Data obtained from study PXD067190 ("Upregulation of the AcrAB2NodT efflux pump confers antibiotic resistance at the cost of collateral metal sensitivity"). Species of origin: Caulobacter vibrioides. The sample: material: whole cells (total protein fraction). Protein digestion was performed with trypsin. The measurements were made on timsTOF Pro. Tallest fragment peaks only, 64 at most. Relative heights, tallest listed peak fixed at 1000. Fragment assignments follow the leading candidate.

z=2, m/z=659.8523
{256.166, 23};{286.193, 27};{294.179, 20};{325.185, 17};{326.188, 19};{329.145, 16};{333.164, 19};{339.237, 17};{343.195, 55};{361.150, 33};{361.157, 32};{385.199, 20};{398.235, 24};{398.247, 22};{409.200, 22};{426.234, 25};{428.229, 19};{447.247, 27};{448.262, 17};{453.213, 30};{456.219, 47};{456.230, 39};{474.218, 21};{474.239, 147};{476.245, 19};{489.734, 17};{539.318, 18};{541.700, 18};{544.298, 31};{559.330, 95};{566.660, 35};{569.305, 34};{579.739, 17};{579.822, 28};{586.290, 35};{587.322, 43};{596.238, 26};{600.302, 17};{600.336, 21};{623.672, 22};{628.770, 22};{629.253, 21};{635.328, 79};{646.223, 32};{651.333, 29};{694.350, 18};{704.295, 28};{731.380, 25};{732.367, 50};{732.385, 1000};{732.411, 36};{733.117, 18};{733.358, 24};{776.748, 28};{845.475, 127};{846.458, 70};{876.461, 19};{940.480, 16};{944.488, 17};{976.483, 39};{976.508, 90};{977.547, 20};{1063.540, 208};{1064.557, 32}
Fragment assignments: 732.385 y8, 1063.540 y11, 474.239 b5, 845.475 y9, 976.508 y10, 635.328 y7, 343.195 b4, 587.322 b6, 456.230 b5-H2O, 569.305 b6-H2O, 651.333 prec-NH3^2+, 579.822 y12-H2O^2+, 256.166 b3, 325.185 b4-H2O
Best hit: AALSMIPTSTGAAK
Chance of being right: 90%
Molecular formula: C56H99N15O19S; Theoretical neutral mass: 1317.6962 Da; Precursor mass error: -4.7 ppm; Explained intensity: 59%; Cleavages seen: 5 of 13; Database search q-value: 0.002; Precursor neutral mass: 1317.690 Da